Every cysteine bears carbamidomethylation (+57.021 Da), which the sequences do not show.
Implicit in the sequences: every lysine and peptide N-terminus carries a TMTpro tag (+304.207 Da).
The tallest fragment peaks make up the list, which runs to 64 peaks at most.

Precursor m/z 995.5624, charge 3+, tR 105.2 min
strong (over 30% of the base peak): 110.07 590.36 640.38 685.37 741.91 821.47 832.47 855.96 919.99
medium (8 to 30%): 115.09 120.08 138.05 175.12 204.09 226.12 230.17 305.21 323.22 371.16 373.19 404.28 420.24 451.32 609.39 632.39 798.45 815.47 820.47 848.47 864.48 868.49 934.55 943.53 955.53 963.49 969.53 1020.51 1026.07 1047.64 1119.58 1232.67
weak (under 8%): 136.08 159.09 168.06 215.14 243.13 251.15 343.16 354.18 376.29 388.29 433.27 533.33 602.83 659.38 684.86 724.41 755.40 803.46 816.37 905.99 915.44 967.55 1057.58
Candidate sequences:
#1 DIVTN[Deamidated]N[Deamidated]GVIHLIDQVLIPDSAK, almost certain
Chemical formula: C121[13C]14H224N28[15N]4O42; Calculated mass: 2983.6727 Da; Precursor error: -2.5 ppm; Explained intensity: 55%; Bonds covered: 19 of 21; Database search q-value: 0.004; From protein: Periostin (POSTN, Q15063); Location: 350-371; Taxon: Homo sapiens; Precursor neutral mass: 2983.665 Da
Annotated peaks:
110.07	imm H
251.15	internal IH
305.21	cleaved tag
343.16	internal DQV
371.16	internal PDSA
420.24	b1
451.32	y1
533.33	b2
609.39	y3
632.39	b3
685.37	b10^2
724.41	y4
741.91	b11^2
798.45	b12^2
803.46	y5-18
821.47	y5
848.47	b5
855.96	b13^2
868.49	y13-17^2
919.99	b14^2
934.55	y6
963.49	b6
969.53	b15^2
1020.51	b7
1026.07	b16^2
1047.64	y7
1119.58	b8
1232.67	b9

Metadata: The material is from Homo sapiens. Digestion: trypsin. The fragmentation method was HCD, and the measurements were made on Orbitrap Exploris 480.